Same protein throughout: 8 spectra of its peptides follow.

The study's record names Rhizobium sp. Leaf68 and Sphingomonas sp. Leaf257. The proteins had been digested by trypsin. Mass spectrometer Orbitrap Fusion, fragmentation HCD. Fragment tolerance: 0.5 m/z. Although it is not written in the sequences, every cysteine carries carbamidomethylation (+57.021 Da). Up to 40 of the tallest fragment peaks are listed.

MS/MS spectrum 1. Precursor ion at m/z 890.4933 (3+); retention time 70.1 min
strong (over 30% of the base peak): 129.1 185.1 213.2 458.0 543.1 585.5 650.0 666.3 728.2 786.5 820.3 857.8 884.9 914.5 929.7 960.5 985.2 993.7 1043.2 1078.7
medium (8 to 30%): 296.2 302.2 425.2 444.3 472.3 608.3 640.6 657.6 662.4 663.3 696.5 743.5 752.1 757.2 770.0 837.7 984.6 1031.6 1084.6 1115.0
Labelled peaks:
444.3 y4
657.6 y6
786.5 y7
914.5 y8
458.0 y8^2
1084.6 y10
543.1 y10^2
608.3 y11^2
929.7 y17^2
993.7 y18^2
1043.2 y19^2
1078.7 y20^2
857.8 y24^3
213.2 b2
585.5 b6
728.2 b14^2
984.6 y18-H2O^2
296.2 b3-H2O
425.2 b4-H2O
662.4 b13-H2O^2
185.1 a2
884.9 parent-H2O^3
Assignment: VLTEAAVQGKQDTLMGLKENVIVGR [very strong, 99%]

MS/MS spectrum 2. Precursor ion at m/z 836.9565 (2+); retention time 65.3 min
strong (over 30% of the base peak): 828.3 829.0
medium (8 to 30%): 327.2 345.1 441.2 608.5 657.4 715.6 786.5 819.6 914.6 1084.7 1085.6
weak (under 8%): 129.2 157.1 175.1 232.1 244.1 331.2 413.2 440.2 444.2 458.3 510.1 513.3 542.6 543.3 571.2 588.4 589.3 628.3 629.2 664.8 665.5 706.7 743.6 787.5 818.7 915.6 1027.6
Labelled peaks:
175.1 y1
232.1 y2
331.2 y3
444.2 y4
543.3 y5
657.4 y6
786.5 y7
914.6 y8
1027.6 y9
1084.7 y10
608.5 y11^2
715.6 y13^2
244.1 b2
345.1 b3
458.3 b4
589.3 b5
157.1 y1-H2O
327.2 b3-H2O
440.2 b4-H2O
441.2 b4-NH3
571.2 b5-H2O
628.3 b6-H2O
629.2 b6-NH3
828.3 parent-H2O^2
787.5 y7+i
915.6 y8+i
1085.6 y10+i
Assignment: QDTLMGLKENVIVGR [very strong, 99%]

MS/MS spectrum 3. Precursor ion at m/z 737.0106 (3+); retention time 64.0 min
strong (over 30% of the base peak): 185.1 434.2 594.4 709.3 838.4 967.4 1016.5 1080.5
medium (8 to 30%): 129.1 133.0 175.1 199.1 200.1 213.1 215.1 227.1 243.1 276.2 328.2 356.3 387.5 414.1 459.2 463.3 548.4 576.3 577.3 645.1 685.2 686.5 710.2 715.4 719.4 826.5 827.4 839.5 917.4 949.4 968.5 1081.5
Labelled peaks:
175.1 y1
276.2 y2
434.2 y4
594.4 y5
709.3 y6
838.4 y7
1080.5 y9
213.1 b2
328.2 b3
917.4 b8
459.2 b8^2
1016.5 b9
686.5 b12^2
576.3 y5-H2O
577.3 y5-NH3
949.4 y8-H2O
185.1 a2
967.4 y8 or b17^2
710.2 y6+i
839.5 y7+i
1081.5 y9+i
Assignment: LVDVSQDCVIIEEDCGTTR [very strong, 99%]

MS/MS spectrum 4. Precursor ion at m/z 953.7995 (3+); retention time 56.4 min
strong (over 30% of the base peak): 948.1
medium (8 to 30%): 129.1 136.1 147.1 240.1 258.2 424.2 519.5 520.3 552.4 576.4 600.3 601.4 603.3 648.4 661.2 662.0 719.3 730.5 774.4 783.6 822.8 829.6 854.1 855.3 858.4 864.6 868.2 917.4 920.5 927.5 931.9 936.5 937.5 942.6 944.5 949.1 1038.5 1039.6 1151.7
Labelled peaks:
147.1 y1
424.2 y3
552.4 y4
937.5 y7
1038.5 y8
1151.7 y9
576.4 y9^2
864.6 y14^2
868.2 y21^3
258.2 b2
600.3 b5
648.4 b10^2
920.5 y7-NH3
240.1 b2-H2O
730.5 b6-NH3
858.4 b7-H2O
719.3 y12^2 or a6
948.1 parent-H2O^3
136.1 imm Y
1039.6 y8+i
Assignment: EQVKDFEQQYQDGLITQQEKYNK [very strong, 99%]

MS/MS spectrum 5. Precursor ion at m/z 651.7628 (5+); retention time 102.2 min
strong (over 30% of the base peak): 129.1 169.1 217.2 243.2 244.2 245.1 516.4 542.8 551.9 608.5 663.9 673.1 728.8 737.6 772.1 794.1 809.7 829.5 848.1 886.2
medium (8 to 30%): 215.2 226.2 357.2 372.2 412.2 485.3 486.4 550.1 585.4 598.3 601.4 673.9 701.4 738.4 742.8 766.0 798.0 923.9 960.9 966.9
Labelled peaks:
244.2 y2
372.2 y3
485.3 y4
243.2 y4^2
701.4 y6
829.5 y7
516.4 y9^2
551.9 y10^2
608.5 y11^2
673.1 y12^2
737.6 y13^2
794.1 y14^2
886.2 y16^2
728.8 y20^3
772.1 y21^3
809.7 y22^3
848.1 y23^3
966.9 y26^3
601.4 b5
742.8 b13^2
129.1 y1-H2O
226.2 y2-H2O
217.2 a2
Assignment: IMLENLDLEGEKVALLEELATTKSELKPK [very strong, 99%]

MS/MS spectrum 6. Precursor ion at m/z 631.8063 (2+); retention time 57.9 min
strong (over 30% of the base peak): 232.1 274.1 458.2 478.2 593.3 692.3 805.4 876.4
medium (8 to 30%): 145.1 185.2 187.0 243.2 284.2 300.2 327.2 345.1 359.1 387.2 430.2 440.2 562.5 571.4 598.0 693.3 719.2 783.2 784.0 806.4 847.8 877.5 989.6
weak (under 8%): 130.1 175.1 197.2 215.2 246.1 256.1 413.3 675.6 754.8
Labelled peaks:
175.1 y1
232.1 y2
478.2 y4
593.3 y5
692.3 y6
805.4 y7
876.4 y8
989.6 y9
145.1 b2
274.1 b3
387.2 b4
458.2 b5
571.4 b6
215.2 y2-NH3
256.1 b3-H2O
440.2 b5-H2O
246.1 a3
359.1 a4
430.2 a5
693.3 y6+i
806.4 y7+i
877.5 y8+i
Assignment: SGEIAIVDMDGR [very strong, 99%]

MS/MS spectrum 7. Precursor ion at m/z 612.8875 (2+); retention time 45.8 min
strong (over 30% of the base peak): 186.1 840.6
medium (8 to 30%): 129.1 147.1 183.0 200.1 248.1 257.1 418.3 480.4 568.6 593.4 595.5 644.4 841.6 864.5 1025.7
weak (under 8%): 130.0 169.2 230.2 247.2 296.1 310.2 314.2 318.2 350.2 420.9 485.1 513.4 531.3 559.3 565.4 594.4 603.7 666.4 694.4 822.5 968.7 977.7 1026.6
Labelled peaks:
147.1 y1
248.1 y2
418.3 y4
531.3 y5
644.4 y6
840.6 y8
420.9 y8^2
968.7 y9
1025.7 y10
200.1 b2
257.1 b3
694.4 b7
864.5 b9
977.7 b10
129.1 y1-H2O
230.2 y2-H2O
822.5 y8-H2O
568.6 y11-H2O^2
183.0 b2-NH3
666.4 a7
841.6 y8+i
1026.6 y10+i
Assignment: AQGKPVLLGITK [very strong, 99%]

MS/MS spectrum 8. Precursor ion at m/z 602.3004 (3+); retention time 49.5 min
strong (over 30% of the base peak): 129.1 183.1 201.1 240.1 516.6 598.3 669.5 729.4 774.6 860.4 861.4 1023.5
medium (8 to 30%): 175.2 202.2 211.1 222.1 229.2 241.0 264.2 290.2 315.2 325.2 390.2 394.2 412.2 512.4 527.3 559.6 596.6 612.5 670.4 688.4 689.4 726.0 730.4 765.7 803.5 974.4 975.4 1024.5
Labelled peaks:
175.2 y1
390.2 y4
527.3 y5
264.2 y5^2
598.3 y6
729.4 y7
860.4 y8
1023.5 y9
512.4 y9^2
612.5 y11^2
669.5 y12^2
726.0 y13^2
774.6 y14^2
516.6 y14^3
229.2 y2-NH3
240.1 b2-H2O
596.6 parent-H2O^3
730.4 y7+i
861.4 y8+i
1024.5 y9+i
Assignment: EKPINSIYMMAHSGAR [very strong, 99%]

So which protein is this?
DNA-directed RNA polymerase subunit beta' (rpoC, A0A147I2Q2, Sphingomonas sanguinis).

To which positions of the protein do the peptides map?
IMLENLDLEGEKVALLEELATTKSELKPK (188-216), EQVKDFEQQYQDGLITQQEKYNK (658-680), EKPINSIYMMAHSGAR (715-730), LVDVSQDCVIIEEDCGTTR (799-817), SGEIAIVDMDGR (977-988), AQGKPVLLGITK (1289-1300), VLTEAAVQGKQDTLMGLKENVIVGR (1320-1344), QDTLMGLKENVIVGR (1330-1344).

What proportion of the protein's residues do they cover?
Covered residues: 136/1428 (10%).